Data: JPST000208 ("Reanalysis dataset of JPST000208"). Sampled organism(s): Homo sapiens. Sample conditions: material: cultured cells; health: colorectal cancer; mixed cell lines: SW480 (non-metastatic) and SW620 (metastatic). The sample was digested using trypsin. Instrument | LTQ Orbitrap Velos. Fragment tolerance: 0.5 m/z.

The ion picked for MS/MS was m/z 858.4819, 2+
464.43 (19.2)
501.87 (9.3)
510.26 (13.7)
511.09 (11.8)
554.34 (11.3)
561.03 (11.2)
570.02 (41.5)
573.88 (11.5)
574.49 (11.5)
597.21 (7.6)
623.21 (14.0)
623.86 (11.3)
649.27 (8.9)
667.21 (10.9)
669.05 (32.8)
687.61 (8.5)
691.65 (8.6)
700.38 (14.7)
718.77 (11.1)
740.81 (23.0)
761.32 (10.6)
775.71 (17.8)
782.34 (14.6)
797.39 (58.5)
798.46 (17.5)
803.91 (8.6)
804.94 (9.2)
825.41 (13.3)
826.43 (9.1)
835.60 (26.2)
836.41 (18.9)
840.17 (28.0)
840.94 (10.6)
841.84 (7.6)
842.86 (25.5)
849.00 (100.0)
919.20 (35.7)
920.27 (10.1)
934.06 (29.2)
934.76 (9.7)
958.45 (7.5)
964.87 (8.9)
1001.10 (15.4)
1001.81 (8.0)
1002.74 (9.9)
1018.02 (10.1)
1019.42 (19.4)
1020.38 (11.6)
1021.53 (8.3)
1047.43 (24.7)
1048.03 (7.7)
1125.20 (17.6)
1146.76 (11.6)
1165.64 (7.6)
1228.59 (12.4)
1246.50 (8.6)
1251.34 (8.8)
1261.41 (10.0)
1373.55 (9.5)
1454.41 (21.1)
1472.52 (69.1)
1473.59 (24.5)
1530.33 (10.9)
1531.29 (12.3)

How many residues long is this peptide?
A total of 16 residues.

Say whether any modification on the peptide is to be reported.
Yes, list cyclisation to pyroglutamate on the N-terminus.

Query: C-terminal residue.
Lysine, K.

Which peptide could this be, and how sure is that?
{"(pyro)-QMVIDVLHPGKATVPK": "secure"}

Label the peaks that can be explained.
precursor-H2O++ 849.00; b14 1472.52; y8 797.39; b5 570.02; b8 919.20; b6 669.05; y10 1047.43; y8 13C 798.46; y11++ 573.88; b8 13C 920.27; y12 1261.41; b13 1373.55

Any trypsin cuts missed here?
Yes: after K11 (1 in all).

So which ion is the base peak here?
Ion: precursor-H2O++. m/z: 849.00. Corresponds to the whole peptide after loss of water.

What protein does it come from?
Small ribosomal subunit protein eS24 (RPS24, P62847), residues 22 to 37.